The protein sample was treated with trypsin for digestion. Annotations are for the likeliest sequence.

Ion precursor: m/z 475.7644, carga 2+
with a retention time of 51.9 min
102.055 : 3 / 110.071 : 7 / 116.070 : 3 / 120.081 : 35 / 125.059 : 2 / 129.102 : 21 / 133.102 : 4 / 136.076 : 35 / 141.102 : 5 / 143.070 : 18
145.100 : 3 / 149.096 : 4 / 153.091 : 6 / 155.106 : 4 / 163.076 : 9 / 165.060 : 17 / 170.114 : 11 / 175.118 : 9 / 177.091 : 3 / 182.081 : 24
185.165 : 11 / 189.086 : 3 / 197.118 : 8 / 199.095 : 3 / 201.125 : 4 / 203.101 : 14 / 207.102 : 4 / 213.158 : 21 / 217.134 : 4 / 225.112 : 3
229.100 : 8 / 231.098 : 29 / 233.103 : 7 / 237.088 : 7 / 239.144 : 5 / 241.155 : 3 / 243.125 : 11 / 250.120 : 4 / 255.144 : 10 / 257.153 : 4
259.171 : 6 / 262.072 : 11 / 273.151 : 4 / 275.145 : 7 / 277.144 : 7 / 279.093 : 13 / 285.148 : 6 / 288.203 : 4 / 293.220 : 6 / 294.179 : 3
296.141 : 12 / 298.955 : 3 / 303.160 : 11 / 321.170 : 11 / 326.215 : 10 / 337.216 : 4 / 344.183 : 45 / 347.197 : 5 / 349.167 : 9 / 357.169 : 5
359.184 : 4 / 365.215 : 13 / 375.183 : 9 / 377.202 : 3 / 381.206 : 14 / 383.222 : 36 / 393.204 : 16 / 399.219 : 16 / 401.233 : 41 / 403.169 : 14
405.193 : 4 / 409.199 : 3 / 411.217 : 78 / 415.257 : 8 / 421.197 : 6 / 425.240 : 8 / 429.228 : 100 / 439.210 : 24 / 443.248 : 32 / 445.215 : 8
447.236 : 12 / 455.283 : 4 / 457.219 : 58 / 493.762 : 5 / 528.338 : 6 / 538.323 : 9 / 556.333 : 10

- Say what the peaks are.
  [(182.081, "y1 +Y"), (231.098, "b2 +TE"), (344.183, "b3 +L"), (443.248, "b4 +V"), (556.333, "b5 +L"), (279.093, "y2-NH3"), (425.240, "b4-H2O"), (538.323, "b5-H2O"), (203.101, "a2"), (415.257, "a4"), (528.338, "a5"), (102.055, "imm(E)"), (136.076, "imm(Y)")]

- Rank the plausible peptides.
  #1 TELVLVNY | strong

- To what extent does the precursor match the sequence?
  A theoretical m/z of 475.7633 puts the error at +2.3 ppm.

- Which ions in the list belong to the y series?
  y1.